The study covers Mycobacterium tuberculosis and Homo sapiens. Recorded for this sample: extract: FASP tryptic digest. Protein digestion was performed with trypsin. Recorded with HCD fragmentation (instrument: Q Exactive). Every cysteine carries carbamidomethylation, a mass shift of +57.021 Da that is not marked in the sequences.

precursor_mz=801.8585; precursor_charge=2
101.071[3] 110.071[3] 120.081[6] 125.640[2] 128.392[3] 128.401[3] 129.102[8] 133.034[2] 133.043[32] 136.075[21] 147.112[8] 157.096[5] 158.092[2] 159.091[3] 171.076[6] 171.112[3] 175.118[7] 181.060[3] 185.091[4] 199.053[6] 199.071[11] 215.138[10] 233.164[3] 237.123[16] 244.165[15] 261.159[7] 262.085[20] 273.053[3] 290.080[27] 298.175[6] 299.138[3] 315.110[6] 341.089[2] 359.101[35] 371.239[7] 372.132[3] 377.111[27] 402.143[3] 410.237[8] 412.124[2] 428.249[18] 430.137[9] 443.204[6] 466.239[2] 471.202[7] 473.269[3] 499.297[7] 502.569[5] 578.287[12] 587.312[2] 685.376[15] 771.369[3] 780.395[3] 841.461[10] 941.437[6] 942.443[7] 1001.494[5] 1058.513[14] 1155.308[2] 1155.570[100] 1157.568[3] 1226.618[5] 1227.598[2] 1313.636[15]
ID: CESAPGCGVWQRPV
ID confidence: very strong
PTMs: only the fixed ones
Elemental formula: C67H103N21O21S2
Theoretical neutral mass: 1601.7079 Da
Precursor error: -3.4 ppm
Explained intensity: 63%
Bond coverage: 10 of 13
Protein: Calnexin (CANX, P27824)
Neutral mass: 1601.702 Da
Specificity: one end was not made by the enzyme
Assignments: {"y2+": 215.138, "y3+": 371.239, "y4+": 499.297, "y5+": 685.376, "y7+": 841.461, "y8+": 1001.494, "y9+": 1058.513, "y10+": 1155.570, "y10++": 578.287, "y12+": 1313.636, "b2+": 290.080, "b3+": 377.111, "b3-H2O+": 359.101, "b4-H2O+": 430.137, "a1+": 133.043, "a2+": 262.085, "int GV-CO": 129.102, "int GV": 157.096, "int PGC": 315.110, "int PGCG": 372.132, "int PGCGV": 471.202, "immonium Q": 101.071, "immonium W": 159.091}